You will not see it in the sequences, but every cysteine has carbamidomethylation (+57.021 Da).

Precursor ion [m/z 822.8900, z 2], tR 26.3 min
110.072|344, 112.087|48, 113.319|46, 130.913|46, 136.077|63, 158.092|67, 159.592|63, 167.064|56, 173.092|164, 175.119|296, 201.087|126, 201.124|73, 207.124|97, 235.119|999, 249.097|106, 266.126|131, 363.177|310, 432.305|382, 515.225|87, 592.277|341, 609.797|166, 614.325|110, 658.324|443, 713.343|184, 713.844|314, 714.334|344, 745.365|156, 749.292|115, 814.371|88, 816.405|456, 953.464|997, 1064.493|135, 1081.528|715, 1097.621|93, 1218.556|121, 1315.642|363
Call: AEQPHQHAMYYLR picked at isotope +1 [fairly high]
Modifications: none
Share of listed intensity explained: 75%
Cleavages seen: 9 of 12
Species: Homo sapiens
Order taken from the database: A1-E2, Y10-L12
Assignments: int(PH) 235.119 | y7 953.464 | y8 1081.528 | y6 816.405 | y10^2+ 658.324 | y10 1315.642 | Imm-H 110.072 | y11-17^2+ 713.844 | int(QPH) 363.177 | y1 175.119 | y9^2+ 609.797 | a2 173.092 | y5 745.365 | y8-17 1064.493 | int(HQ) 266.126 | b2 201.087 | y4 614.325 | int(PH-28) 207.124 | y1-17 158.092 | Imm-Y 136.077 | Imm-R-17 112.087

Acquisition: The specimen is from Homo sapiens. Digestion protease: trypsin. The experiment used HCD for fragmentation.